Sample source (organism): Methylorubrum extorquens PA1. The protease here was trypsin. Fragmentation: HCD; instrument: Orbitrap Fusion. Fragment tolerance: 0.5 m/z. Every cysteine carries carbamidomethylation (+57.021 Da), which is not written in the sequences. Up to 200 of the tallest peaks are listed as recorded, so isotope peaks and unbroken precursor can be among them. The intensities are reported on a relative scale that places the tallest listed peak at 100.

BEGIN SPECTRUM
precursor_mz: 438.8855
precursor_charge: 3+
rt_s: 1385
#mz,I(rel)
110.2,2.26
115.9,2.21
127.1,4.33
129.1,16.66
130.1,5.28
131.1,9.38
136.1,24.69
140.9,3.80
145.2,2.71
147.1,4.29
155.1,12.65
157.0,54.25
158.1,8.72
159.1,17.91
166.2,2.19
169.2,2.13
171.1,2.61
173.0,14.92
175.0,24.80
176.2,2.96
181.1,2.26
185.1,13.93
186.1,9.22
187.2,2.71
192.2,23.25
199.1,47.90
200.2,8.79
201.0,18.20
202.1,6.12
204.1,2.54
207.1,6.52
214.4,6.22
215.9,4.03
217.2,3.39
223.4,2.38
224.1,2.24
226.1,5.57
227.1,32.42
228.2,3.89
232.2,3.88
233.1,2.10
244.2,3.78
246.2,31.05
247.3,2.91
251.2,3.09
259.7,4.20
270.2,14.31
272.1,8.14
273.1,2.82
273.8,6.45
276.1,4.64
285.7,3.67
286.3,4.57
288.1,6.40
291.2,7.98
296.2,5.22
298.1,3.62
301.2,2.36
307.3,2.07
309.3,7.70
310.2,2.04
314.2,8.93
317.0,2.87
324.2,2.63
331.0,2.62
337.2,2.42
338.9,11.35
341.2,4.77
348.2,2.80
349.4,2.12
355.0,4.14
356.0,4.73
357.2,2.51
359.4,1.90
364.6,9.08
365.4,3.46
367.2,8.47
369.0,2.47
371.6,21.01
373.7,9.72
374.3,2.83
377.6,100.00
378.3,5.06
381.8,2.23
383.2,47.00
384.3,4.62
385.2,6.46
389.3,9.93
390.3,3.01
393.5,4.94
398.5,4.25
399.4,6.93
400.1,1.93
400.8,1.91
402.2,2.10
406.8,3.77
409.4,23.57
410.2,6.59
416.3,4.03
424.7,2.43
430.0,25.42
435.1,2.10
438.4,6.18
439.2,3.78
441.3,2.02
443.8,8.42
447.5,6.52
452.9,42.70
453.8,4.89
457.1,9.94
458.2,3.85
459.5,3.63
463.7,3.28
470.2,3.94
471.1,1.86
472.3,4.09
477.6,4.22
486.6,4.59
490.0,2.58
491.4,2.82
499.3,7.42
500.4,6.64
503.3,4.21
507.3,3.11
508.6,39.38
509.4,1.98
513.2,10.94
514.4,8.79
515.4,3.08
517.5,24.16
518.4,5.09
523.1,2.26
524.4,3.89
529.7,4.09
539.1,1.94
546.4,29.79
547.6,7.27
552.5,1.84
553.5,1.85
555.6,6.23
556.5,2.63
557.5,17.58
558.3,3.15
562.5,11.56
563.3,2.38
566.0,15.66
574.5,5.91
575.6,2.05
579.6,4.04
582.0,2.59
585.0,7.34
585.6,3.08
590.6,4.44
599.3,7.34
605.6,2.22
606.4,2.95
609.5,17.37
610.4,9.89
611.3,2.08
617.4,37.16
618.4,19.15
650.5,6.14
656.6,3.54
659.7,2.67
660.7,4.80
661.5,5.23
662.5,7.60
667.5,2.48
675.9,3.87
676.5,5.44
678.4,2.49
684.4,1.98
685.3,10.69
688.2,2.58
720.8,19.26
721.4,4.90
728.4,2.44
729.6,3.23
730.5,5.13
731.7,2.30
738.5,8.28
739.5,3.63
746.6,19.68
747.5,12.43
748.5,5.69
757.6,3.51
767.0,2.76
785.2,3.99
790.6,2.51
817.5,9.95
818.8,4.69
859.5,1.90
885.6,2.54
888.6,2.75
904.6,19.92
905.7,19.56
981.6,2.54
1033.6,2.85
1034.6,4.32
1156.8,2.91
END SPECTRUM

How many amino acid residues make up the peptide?
A total of 12 residues.

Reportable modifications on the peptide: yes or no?
No.

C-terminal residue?
Arginine [R].

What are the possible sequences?
1) LAPESAEAYHAR: confident, 99%

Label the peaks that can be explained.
[(377.6, "y10+++"), (157.0, "a2 or y1-H2O"), (383.2, "y3"), (452.9, "y8++"), (617.4, "y5"), (246.2, "y2"), (546.4, "y4"), (175.0, "y1"), (136.1, "immonium Y"), (517.5, "y9++"), (409.4, "y7++"), (192.2, "y3++"), (904.6, "y8"), (746.6, "y6"), (618.4, "y5 13C"), (566.0, "y10++"), (185.1, "b2"), (747.5, "y6 13C"), (817.5, "y7"), (373.7, "y6++"), (547.6, "y4 13C"), (384.3, "y3 13C"), (1033.6, "y9"), (110.2, "immonium H")]